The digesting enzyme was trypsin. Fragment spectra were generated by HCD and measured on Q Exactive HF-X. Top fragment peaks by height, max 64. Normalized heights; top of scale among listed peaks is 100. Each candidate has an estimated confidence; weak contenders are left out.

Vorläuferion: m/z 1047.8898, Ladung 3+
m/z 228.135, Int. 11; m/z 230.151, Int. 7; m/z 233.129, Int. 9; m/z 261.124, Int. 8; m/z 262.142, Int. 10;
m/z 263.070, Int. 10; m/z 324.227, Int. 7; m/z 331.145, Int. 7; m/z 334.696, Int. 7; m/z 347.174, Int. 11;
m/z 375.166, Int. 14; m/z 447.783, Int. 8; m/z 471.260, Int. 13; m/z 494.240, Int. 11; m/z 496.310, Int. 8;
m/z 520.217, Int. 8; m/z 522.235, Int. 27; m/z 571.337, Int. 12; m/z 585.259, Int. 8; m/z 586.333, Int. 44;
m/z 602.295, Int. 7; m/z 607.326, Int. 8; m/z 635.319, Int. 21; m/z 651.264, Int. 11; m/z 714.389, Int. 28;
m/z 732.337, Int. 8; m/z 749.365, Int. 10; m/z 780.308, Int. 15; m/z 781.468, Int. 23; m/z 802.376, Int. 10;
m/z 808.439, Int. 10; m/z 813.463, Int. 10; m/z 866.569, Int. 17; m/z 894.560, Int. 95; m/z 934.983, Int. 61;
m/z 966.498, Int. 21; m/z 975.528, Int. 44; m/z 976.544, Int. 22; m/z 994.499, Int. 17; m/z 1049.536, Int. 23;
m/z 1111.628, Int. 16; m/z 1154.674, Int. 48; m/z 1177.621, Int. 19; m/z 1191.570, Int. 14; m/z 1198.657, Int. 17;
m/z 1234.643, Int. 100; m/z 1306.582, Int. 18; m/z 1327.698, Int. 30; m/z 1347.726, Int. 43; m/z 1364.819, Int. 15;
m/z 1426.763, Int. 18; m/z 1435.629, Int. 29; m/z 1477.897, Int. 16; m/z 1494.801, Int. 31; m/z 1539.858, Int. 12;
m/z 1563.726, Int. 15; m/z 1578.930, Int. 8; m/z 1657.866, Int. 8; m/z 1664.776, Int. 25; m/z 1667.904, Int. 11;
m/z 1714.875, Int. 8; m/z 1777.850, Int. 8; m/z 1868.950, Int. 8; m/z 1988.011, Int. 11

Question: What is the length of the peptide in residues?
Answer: 27 residues long.

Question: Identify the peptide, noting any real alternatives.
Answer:
#1 RFPVAPLIPYPLITKEDINAIEMEEDK (confidence 0.99)

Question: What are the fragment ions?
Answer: {"y_2": 262.142, "int. PLI": 324.227, "b_6 2+": 334.696, "b_8 2+": 447.783, "int. IPYP": 471.260, "b_9 2+": 496.310, "y_4": 520.217, "b_5": 571.337, "y_5": 651.264, "y_6": 780.308, "b_7": 781.468, "b_8": 894.560, "y_17 2+": 994.499, "b_10": 1154.674, "y_10": 1191.570, "y_11": 1306.582, "b_12": 1364.819, "y_12": 1435.629, "b_13": 1477.897, "y_13": 1563.726, "b_14": 1578.930, "y_14": 1664.776, "y_15": 1777.850, "y_17": 1988.011}
Likely co-fragmented peptide: LNPGGYFIGTTPNSFELIR/2 at m/z 1048.55, with b_2 228.135, b_6 602.295, b_7 749.365, y_8 975.528, y_10 1177.621, y_11 1234.643, y_12 1347.726, y_13 1494.801, y_14 1657.866, y_15 1714.875, y_17 1868.950